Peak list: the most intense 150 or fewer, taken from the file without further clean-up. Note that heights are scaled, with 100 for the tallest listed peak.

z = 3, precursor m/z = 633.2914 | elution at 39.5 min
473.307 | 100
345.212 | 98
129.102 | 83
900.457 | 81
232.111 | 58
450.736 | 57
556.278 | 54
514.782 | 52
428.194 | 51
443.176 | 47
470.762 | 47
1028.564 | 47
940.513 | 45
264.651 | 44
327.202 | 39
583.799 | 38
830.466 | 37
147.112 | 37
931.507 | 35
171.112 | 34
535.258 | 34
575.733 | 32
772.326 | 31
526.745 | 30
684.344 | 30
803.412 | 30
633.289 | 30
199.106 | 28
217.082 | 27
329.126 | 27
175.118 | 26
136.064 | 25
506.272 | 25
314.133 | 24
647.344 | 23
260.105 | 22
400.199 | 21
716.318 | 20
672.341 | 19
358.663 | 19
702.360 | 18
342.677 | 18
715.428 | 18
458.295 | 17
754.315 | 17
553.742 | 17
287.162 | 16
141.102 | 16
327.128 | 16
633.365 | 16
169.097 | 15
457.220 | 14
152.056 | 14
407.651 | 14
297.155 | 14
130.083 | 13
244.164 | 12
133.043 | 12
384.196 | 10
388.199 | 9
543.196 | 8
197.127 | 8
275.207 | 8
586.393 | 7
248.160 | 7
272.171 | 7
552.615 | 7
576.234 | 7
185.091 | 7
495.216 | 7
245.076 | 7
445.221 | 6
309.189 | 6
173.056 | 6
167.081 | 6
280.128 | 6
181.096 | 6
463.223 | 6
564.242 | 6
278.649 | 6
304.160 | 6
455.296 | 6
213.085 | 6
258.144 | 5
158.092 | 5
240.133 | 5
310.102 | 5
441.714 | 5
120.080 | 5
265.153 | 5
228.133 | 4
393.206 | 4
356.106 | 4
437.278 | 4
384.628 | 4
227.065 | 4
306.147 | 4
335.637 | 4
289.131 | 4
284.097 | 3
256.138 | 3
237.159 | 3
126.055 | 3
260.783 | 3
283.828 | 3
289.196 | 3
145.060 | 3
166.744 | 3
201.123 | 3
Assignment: C(cam)VS(ph)VQTDPTDEIPTKK
Posterior probability: 0.95
Chemical formula: C76H129N20O32PS
Matched intensity: 37%
Cleavages seen: 9 of 15
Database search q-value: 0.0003
Source protein: Protein SON (SON, P18583)
Organism: Homo sapiens
Measured neutral mass: 1896.852 Da
Order not shown by the fragments: C1-V2, S3-D7, P13-T14
Marked peaks:
y1	147.112
y2	275.207
y4	473.307
y4²⁺	237.159
y5	586.393
y6	715.428
y7	830.466
y8	931.507
y9	1028.564
y9²⁺	514.782
b2	260.105
y1-H2O	129.102
y4-H2O	455.296
y9-NH3²⁺	506.272
b3-H3PO4	329.126
b4-H3PO4	428.194
b7-H3PO4	772.326
a1	133.043
a2	232.111
parent³⁺	633.289
int PTK-H2O	309.189
int TDP	314.133
int PTK	327.202
int PTDE	443.176

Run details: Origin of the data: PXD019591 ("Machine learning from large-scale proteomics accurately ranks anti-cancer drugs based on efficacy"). Species sampled: Homo sapiens. Cleavage enzyme: trypsin. Data were collected on Q Exactive Plus.